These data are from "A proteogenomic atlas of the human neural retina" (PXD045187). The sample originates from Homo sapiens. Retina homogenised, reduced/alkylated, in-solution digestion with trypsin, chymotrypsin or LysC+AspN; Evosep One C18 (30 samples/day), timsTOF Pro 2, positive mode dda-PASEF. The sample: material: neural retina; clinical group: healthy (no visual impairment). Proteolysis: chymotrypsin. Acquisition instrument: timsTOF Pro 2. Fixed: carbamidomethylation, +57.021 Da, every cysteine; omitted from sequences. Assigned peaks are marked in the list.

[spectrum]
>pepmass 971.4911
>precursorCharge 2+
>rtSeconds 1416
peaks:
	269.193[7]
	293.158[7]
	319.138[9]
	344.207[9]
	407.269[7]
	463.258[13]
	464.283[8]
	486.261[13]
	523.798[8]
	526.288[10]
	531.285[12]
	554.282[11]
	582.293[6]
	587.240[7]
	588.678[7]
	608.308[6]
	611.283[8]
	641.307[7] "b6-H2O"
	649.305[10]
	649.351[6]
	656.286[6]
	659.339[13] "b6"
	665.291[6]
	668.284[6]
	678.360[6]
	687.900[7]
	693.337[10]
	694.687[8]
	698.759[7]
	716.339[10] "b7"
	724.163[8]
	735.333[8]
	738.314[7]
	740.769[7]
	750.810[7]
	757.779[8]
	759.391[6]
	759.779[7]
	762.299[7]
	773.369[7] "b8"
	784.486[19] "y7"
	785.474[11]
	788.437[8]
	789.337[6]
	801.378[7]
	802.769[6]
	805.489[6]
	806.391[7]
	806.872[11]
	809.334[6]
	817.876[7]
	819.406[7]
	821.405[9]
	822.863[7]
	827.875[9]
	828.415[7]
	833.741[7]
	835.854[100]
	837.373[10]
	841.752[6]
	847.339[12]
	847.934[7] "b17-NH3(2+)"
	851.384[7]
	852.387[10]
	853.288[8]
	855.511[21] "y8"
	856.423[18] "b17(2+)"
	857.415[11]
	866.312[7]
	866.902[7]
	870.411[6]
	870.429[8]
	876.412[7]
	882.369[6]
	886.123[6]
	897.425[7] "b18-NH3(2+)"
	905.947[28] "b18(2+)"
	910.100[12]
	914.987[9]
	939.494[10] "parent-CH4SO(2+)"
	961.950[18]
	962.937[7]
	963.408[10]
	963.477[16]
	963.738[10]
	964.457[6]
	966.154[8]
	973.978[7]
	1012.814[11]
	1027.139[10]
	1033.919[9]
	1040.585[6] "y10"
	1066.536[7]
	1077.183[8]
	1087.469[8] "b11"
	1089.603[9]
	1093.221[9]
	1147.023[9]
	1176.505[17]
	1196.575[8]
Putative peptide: M[Oxidation]GNVLQGGEGQAPTRQAVL
ID confidence: 90%
PTMs: oxidation on M1 | Molecular formula: C80H136N26O28S | Precursor mass error: -3.2 ppm | Matched intensity: 16% | Bonds covered: 8 of 18 | Organism: Homo sapiens | Neutral mass: 1940.968 Da | Order taken from the database: M1-Q6, G10-Q11, P13-A17